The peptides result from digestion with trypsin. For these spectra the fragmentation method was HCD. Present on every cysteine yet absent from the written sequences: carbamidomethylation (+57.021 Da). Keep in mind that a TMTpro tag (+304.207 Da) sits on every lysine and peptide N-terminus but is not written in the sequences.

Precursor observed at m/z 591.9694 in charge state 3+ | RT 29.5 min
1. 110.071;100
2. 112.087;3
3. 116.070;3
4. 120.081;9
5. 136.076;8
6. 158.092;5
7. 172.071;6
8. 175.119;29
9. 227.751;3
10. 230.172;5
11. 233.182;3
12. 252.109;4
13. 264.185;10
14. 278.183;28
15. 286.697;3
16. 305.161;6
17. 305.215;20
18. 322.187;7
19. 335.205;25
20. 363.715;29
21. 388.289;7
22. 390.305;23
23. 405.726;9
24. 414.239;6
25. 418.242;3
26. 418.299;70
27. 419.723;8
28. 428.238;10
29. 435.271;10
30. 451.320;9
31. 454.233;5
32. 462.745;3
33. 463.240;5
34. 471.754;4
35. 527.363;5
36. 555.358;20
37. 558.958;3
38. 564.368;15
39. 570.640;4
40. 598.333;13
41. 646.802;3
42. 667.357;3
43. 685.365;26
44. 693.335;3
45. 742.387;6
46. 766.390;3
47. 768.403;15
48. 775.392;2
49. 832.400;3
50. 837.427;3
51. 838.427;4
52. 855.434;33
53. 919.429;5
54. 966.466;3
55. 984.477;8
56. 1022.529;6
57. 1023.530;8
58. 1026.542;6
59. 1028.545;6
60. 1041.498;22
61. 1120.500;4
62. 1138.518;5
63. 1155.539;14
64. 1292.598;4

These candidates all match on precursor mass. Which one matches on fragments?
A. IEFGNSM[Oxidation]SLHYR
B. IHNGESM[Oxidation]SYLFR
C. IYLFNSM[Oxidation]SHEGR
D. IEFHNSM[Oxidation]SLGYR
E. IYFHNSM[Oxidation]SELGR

B - IHNGESM[Oxidation]SYLFR. The b and y ion matches total 2 for A, 14 for B, 2 for C, 2 for D and 2 for E.

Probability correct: 99%
Assignments:
- immonium H, 110.071
- immonium R-NH3, 112.087
- immonium F, 120.081
- immonium Y, 136.076
- y1-NH3, 158.092
- NG internal, 172.071
- y1, 175.119
- HN internal, 252.109
- b2++, 278.183
- y2-NH3, 305.161
- whole tag, 305.215
- y2, 322.187
- b3++, 335.205
- b4++, 363.715
- a1, 390.305
- y3-NH3, 418.242
- b1, 418.299
- b5-NH3++, 419.723
- b5++, 428.238
- y3, 435.271
- b6-H2O++, 462.745
- b6-NH3++, 463.240
- b6++, 471.754
- a2, 527.363
- b2, 555.358
- parent-CH4SO+++, 570.640
- y4, 598.333
- y5-H2O, 667.357
- y5, 685.365
- y6-CH4SO, 768.403
- y6, 832.400
- b5-NH3, 838.427
- y7-CH4SO, 855.434
- y7, 919.429
- y8-CH4SO, 984.477
- y9-CH4SO, 1041.498
- y10-CH4SO, 1155.539
- y11-CH4SO, 1292.598